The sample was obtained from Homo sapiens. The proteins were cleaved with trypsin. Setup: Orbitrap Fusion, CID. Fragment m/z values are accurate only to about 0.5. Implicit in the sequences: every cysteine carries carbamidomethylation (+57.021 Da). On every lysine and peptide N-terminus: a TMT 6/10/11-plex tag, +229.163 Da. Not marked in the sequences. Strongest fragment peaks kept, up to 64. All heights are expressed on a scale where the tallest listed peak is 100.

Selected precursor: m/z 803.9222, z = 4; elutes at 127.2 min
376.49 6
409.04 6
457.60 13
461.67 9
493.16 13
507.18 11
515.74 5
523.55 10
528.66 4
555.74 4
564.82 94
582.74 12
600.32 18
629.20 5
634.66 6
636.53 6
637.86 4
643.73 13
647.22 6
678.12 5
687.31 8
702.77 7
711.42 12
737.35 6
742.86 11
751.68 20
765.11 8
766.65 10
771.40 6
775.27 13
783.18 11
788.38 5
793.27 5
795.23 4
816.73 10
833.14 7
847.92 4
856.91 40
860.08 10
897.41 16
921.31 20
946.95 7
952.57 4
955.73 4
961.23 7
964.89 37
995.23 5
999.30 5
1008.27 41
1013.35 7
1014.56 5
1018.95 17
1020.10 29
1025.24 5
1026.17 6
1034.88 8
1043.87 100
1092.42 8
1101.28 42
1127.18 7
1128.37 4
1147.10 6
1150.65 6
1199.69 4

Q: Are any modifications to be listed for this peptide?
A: None to report.

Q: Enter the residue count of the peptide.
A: 24 residues.

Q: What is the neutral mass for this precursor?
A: Result 3211.660 Da; calc: (m/z − 1.00728) × 4.

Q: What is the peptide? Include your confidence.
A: RQTSGGPVDASSEYQQELERELFK
Assignment confidence: 99%
Not ruled out: none found

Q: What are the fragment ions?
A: {"376.49": "y1", "409.04": "b6(2+)", "457.60": "b7(2+)", "461.67": "y5(2+)", "507.18": "b8(2+)", "523.55": "y2", "582.74": "y7(2+)", "600.32": "b10(2+)", "636.53": "y3", "643.73": "b11(2+) or y13(3+)", "687.31": "b12(2+)", "751.68": "b13(2+)", "775.27": "y10(2+)", "816.73": "b6", "833.14": "b14(2+)", "856.91": "y11(2+)", "860.08": "b21(3+)", "897.41": "b15(2+)", "921.31": "y12(2+)", "961.23": "b16(2+)", "964.89": "y13(2+)", "1008.27": "y14(2+)", "1034.88": "y15-H2O(2+)", "1043.87": "y15(2+)", "1092.42": "y16-H2O(2+)", "1101.28": "y16(2+)", "1150.65": "y17(2+)"}

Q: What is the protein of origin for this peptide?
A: ATP synthase peripheral stalk subunit F6, mitochondrial (ATP5PF, P18859), residues 54 to 77.

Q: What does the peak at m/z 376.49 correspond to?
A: The ion y1 gives the peak at m/z 376.49; it corresponds to the last residue (K), charge 1+.

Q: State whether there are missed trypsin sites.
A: 2 altogether: after R1 and R20.

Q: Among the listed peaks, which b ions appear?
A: b6, b7, b8, b10, b12, b13, b14, b15, b16 and b21.